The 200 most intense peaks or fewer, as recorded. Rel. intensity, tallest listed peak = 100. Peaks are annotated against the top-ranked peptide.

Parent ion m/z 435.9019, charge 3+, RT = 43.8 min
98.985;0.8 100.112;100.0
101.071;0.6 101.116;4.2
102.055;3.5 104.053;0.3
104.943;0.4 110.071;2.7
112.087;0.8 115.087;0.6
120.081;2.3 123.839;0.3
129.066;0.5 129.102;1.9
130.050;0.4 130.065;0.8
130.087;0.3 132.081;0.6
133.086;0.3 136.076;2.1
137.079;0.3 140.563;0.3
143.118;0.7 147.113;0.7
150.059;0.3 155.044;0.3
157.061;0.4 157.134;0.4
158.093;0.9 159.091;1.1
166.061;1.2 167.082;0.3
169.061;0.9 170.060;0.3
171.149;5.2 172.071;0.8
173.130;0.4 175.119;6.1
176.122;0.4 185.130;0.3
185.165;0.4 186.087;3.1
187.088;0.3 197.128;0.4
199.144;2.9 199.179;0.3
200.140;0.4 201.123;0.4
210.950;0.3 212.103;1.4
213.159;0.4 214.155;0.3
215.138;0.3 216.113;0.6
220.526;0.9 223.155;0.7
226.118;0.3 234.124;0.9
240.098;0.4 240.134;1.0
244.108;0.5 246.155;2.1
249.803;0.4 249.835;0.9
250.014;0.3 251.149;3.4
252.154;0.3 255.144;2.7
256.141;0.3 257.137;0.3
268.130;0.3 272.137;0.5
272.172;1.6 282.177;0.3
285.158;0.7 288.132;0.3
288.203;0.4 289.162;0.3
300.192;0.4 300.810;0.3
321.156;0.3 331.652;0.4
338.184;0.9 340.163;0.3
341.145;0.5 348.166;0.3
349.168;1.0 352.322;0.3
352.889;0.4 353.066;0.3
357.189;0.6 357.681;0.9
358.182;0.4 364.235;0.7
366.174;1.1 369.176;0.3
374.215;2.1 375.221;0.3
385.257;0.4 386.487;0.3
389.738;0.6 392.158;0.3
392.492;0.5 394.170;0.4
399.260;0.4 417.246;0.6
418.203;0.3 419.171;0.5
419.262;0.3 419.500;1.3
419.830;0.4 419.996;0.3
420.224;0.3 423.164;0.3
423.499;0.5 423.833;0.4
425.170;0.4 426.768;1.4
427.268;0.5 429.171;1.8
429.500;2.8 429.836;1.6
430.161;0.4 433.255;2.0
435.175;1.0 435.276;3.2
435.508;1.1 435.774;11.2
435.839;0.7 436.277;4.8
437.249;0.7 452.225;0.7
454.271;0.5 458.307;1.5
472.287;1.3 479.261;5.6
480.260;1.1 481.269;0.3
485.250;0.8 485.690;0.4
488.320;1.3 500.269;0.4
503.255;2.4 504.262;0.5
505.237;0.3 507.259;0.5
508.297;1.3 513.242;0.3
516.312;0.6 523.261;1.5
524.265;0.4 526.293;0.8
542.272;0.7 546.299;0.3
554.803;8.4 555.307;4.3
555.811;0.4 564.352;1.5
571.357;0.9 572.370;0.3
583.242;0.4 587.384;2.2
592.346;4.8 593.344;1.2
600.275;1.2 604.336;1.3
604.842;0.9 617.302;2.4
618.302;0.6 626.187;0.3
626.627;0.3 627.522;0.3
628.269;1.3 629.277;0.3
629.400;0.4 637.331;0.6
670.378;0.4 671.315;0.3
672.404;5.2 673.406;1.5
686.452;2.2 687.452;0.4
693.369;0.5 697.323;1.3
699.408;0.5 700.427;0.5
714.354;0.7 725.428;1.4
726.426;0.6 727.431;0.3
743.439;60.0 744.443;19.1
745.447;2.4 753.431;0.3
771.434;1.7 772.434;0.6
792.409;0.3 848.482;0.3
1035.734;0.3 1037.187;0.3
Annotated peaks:
| m/z | ion |
|---|---|
| 101.071 | imm(Q) |
| 102.055 | imm(E) |
| 110.071 | imm(H) |
| 112.087 | imm(R-NH3) |
| 158.093 | y1-NH3 |
| 175.119 | y1 |
| 176.122 | y1 13C |
| 223.155 | a2 |
| 240.134 | b4++ |
| 246.155 | y2 |
| 251.149 | b2 |
| 252.154 | b2 13C |
| 349.168 | y6-NH3++ |
| 357.189 | y3-NH3 |
| 357.681 | y6++ |
| 358.182 | y6++ 13C |
| 364.235 | b3 |
| 374.215 | y3 |
| 375.221 | y3 13C |
| 479.261 | b4 |
| 480.260 | b4 13C |
| 485.250 | y4-H2O |
| 503.255 | y4 |
| 504.262 | y4 13C |
| 564.352 | a5 |
| 592.346 | b5 |
| 593.344 | b5 13C |
| 600.275 | y5-NH3 |
| 617.302 | y5 |
| 618.302 | y5 13C |
| 697.323 | y6-NH3 |
| 714.354 | y6 |
Peptide call: IHIDLPNEQAR
Match probability: 90%
Modified residues: none; Chemical formula: C56H92N18O18; Monoisotopic mass: 1304.6837 Da; Error: +0.1 ppm; Explained intensity: 14%; Bonds covered: 9 of 10; From protein: 26S proteasome regulatory subunit 10B (PSMC6, P62333); Precursor neutral mass: 1304.684 Da

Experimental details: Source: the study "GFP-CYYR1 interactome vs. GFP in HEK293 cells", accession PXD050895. Sample from Homo sapiens. Sample conditions: strain: HEK293; material: cell lysate; extract: GFP-Trap affinity pull-down. Cleaved with trypsin. Fragmentation by HCD; spectra measured on Q Exactive HF-X.